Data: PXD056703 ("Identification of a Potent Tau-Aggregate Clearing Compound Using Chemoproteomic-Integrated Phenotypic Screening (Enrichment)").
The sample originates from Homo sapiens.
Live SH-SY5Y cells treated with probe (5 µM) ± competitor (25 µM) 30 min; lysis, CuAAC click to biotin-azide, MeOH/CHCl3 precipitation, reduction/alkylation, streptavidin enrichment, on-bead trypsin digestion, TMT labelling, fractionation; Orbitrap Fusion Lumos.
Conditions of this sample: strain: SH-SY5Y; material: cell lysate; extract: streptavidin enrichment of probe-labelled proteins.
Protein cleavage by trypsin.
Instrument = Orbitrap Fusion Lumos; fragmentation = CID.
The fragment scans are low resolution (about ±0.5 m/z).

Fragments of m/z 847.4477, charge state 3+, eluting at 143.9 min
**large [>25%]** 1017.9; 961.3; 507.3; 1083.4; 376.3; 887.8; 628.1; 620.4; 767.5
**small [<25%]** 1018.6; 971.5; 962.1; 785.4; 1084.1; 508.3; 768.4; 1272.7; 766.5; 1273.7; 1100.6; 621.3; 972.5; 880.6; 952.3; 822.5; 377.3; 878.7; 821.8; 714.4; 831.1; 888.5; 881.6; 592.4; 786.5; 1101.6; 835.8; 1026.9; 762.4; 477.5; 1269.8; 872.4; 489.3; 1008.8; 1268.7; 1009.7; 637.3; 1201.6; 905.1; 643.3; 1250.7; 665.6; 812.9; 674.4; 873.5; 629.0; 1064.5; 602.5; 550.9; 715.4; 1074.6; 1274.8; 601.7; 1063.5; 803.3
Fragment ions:
376.3,y(1)+
377.3,y(1)+ 13C
489.3,y(2)-H2O+
507.3,y(2)+
508.3,y(2)+ 13C
592.4,b(10)-H2O++
602.5,y(3)-H2O+
620.4,y(3)+
621.3,y(3)+ 13C
628.1,b(11)-H2O++
643.3,b(4)+
714.4,b(5)+
715.4,b(5)+ 13C
766.5,b(14)++
767.5,y(4)+
785.4,b(6)+ or y(12)++
821.8,b(15)-H2O++
831.1,b(15)++
872.4,b(7)+
873.5,b(7)+ 13C
878.7,y(14)++ or b(16)-H2O++
880.6,y(5)+
881.6,y(5)+ 13C
887.8,b(16)++
961.3,b(17)++
971.5,b(8)+
972.5,b(8)+ 13C
1017.9,b(18)++
1083.4,b(19)++
1100.6,b(9)+
1101.6,b(9)+ 13C
1201.6,b(10)+
1250.7,y(9)-H2O+
1268.7,y(9)+
1272.7,b(11)+
1273.7,b(11)+ 13C
Sequence: (tmt)-N(deam)GQLAASVETAGDSELFLMK(tmt) (probable)
Modifications: a TMT 6/10/11-plex tag on the N-terminus, deamidation on N1 and a TMT 6/10/11-plex tag on K20
Calculated monoisotopic mass: 2539.3246 Da
Mass error: -1.3 ppm
Explained intensity: 78%
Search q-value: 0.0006
Source protein: Fascin (FSCN1, Q16658)
Location: 360-379
Species: Homo sapiens
Measured neutral mass: 2539.321 Da